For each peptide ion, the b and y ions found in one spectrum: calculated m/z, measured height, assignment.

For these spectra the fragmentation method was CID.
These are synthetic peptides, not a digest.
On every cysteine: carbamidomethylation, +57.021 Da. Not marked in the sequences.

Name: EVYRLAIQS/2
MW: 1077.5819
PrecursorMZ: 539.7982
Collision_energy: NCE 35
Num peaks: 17
229.118 40 b2
234.108 300 y2
347.193 260 y3
366.706 10 b6^2
392.182 90 b3
418.230 80 y4
423.248 80 b7^2
425.743 50 y7^2
487.277 999 b8^2
531.314 500 y5
548.283 40 b4
661.367 80 b5
687.415 40 y6
732.404 340 b6
845.488 500 b7
850.478 100 y7
973.547 10 b8

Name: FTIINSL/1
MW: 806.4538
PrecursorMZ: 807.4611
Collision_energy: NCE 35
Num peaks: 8
333.177 110 y3
362.207 190 b3
446.261 320 y4
475.292 709 b4
559.345 220 y5
589.334 629 b5
660.393 40 y6
676.366 999 b6

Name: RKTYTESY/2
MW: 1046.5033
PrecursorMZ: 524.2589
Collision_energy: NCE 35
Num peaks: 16
182.081 340 y1
269.113 589 y2
285.203 70 b2
325.685 40 b5^2
386.251 60 b3
390.206 220 b6^2
398.156 90 y3
433.722 729 b7^2
446.208 10 y7^2
499.203 40 y4
549.314 180 b4
650.362 200 b5
662.267 30 y5
763.314 20 y6
779.405 999 b6
866.437 180 b7